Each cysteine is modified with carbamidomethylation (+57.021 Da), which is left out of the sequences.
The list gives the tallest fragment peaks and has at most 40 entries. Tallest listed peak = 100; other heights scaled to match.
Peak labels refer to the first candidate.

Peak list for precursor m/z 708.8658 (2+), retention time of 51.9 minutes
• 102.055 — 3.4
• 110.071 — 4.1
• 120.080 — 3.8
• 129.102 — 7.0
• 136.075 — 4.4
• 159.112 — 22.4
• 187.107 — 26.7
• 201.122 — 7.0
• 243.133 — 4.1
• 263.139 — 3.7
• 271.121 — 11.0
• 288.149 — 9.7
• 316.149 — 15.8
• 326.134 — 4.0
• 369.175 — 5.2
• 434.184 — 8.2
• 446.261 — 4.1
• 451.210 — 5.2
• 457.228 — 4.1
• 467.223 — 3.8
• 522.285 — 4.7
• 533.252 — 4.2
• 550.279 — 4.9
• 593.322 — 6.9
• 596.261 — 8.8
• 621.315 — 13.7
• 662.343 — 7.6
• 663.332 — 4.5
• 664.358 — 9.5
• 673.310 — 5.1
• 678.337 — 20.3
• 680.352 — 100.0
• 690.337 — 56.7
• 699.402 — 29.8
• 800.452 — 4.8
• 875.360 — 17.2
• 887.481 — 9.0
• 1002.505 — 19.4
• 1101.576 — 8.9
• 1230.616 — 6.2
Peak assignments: 102.06 -> E immonium | 129.10 -> y1-18 | 159.11 -> a2 | 187.11 -> b2 | 201.12 -> y2-17 | 316.15 -> b3 | 369.18 -> int. PGVD | 446.26 -> y4 | 699.40 -> y7 | 800.45 -> y8 | 887.48 -> y9 | 1002.51 -> y10 | 1101.58 -> y11 | 1230.62 -> y12
Potential peptides: {"SVEVDSTPGVDLAK": 0.99}
PTMs: none
Error: +1.9 ppm
Bond coverage: 7 of 13
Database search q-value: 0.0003
Protein's organism: Mus musculus
Neutral mass: 1415.717 Da
Residues the ladder does not order: S1-V2, P8-V10, D11-K14

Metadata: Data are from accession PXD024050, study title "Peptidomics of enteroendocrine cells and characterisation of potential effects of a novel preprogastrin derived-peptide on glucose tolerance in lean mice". organism=Mus musculus. Peptidomics of mouse enteroendocrine cells (FACS-purified NeuroD1/YFP-positive cells), gastrointestinal tissue and primary intestinal culture supernatants to identify novel gut-derived peptides. Designs include regional comparison along the gut, basal versus forskolin/IBMX/glucose-stimulated secretion, and lean versus high fat diet-fed mice. Selected candidate peptides were then tested in vivo for effects on glucose tolerance. No protease was used to prepare these peptides. Acquired on Q Exactive.